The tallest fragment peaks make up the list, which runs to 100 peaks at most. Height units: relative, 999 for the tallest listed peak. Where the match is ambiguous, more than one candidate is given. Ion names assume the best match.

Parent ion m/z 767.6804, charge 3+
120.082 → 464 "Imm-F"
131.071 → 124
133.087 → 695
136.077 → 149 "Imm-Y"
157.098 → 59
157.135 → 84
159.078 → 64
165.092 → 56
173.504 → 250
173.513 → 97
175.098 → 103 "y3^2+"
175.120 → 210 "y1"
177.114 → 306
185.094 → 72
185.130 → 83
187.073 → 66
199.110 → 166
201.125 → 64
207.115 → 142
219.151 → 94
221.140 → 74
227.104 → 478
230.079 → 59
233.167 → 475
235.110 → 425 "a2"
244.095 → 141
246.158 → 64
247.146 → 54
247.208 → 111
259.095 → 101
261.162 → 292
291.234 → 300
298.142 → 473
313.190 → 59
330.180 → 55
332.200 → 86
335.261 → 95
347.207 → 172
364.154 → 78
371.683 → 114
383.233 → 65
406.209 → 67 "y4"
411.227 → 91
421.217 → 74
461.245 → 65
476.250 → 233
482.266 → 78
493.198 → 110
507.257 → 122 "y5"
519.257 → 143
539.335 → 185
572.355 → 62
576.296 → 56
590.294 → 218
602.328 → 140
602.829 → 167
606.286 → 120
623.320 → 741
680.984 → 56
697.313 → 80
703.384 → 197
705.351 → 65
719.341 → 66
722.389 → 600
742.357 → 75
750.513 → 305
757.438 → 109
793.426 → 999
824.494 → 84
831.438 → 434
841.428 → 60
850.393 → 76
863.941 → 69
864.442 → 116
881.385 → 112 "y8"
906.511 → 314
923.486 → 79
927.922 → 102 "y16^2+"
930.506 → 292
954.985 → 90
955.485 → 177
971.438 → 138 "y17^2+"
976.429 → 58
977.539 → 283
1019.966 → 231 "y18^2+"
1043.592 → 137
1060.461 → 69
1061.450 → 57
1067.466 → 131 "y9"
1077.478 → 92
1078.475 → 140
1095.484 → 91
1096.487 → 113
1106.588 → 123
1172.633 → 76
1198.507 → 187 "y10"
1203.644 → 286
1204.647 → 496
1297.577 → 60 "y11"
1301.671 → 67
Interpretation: DFPSYLSGHVMWDMQTGSSR
Estimated probability: 90%
Other contenders: -
PTMs: none | Elemental formula: C100H145N27O32S2 | Theoretical neutral mass: 2299.9990 Da | Neutral mass: 2300.019 Da | Residues the ladder does not order: D1-F2, Y5-H9, D13-Q15
Likely also present: SFEELVQLASQER/2 at m/z 768.39, with b3 = 364.15; b4 = 493.20; y4 = 519.26; y5 = 590.29; b5 = 606.29; y6 = 703.38; b6 = 705.35; y7 = 831.44; y8 = 930.51; y9 = 1043.59; y10 = 1172.63

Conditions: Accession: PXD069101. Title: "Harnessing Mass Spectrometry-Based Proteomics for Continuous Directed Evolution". Organism: Saccharomyces cerevisiae. Experimental condition: method: nano C18 LC, Orbitrap Fusion DDA, label-free. Proteins were proteolysed with trypsin. The peptide ions were fragmented by HCD.